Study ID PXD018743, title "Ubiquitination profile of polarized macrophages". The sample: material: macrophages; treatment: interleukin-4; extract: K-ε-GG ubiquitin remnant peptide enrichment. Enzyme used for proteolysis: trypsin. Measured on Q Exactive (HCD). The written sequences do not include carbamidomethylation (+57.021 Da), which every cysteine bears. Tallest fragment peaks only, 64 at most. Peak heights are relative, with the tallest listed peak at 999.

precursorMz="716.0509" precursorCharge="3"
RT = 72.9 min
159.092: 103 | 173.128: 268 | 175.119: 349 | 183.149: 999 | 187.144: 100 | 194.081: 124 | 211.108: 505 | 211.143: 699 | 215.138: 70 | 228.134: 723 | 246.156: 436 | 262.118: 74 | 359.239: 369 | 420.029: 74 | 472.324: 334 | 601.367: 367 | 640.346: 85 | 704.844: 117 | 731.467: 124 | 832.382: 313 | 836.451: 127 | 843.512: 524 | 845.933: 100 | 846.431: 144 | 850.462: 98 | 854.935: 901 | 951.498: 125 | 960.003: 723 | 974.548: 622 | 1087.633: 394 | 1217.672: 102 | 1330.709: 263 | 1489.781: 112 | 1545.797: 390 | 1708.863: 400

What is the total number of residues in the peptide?
18 amino acid residues.

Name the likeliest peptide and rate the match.
VQPIYGGTNEIMK(+114.04)ELIAR (confidence 0.99)

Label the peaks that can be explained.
{"183.15": "int PI-CO", "854.94": "y14²⁺", "960.00": "y16²⁺", "228.13": "b2", "211.14": "int PI", "974.55": "y7", "843.51": "y6", "211.11": "b2-NH3", "246.16": "y2", "1708.86": "y14", "1087.63": "y8", "359.24": "y3", "601.37": "y5", "175.12": "y1", "472.32": "y4", "1330.71": "y10", "846.43": "y14-NH3²⁺", "951.50": "y16-NH3²⁺", "845.93": "y14-H2O²⁺", "640.35": "b6-H2O"}